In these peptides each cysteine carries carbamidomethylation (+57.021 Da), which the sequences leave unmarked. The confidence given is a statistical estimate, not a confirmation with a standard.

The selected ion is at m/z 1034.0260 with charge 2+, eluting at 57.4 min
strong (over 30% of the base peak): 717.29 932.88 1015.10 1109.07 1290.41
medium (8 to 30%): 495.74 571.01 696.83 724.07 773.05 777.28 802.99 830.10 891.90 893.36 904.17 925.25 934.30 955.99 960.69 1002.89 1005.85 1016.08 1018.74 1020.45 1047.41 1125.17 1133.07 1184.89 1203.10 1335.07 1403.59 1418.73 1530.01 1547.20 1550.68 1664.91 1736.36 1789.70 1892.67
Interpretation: TTQGEFIDQISDVIEMIK - 90%
PTMs: none
Theoretical neutral mass: 2066.0242 Da
Intensity explained: 32%
Bond coverage: 6 of 17
Protein: Thymidylate synthase (thyA, A0A2T5IKT4)
Position in protein: 154-171
Precursor neutral mass: 2066.037 Da
Order not fixed by the main ion series: Q3-E5, D8-Q9, S11-K18
Fragment ions:
934.30,y8
1047.41,y9 +I
1290.41,y11 +DQ
1403.59,y12 +I
1550.68,y13 +F
932.88,y16 2+ +QGE
777.28,b7
1020.45,b9 +DQ
1789.70,b16-H2O

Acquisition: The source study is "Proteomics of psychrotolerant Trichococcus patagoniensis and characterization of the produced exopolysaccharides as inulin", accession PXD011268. Origin (species): Trichococcus patagoniensis. The sample: strain: DSM 18806T; material: cells; treatment: growth at 30 °C; extract: French press lysate, in-gel tryptic digest; fraction: gel slice c. The proteins were cleaved with trypsin. Instrument = LTQ Orbitrap; fragmentation = CID. Fragment m/z values are accurate only to about 0.5.